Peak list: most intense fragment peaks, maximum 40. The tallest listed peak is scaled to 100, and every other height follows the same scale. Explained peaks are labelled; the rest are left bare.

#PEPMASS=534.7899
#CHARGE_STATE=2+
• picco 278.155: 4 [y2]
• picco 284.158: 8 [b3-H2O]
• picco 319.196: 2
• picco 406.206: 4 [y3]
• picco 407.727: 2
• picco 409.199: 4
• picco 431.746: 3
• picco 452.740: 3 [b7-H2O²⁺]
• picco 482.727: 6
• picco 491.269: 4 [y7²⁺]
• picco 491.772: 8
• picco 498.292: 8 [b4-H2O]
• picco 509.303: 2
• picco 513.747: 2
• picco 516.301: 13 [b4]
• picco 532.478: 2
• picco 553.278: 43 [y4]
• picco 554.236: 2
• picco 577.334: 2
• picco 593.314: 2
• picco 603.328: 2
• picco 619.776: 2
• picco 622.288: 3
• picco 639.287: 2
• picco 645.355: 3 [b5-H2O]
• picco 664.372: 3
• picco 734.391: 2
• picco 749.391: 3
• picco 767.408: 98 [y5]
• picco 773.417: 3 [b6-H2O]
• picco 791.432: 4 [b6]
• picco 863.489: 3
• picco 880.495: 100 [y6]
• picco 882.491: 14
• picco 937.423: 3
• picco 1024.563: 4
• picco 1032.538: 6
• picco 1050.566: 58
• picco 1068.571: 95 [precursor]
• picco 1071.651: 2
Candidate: STIK[hydroxyisobutyryl]FQMK [0.90]
Mods: hydroxyisobutyrylation on K4 | Elemental formula: C48H81N11O14S | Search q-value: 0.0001 | Protein match: Large ribosomal subunit protein uL1 (Rpl10a, P53026) | Residues: 153-160 | Taxon: Mus musculus

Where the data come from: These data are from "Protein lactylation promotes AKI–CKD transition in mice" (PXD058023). The sample is from Mus musculus. Recorded for this sample: material: kidney. Protease: trypsin. Instrument: timsTOF Pro. The peak lists were processed by MaxQuant, which moves fragments of known charge to their 1+ m/z.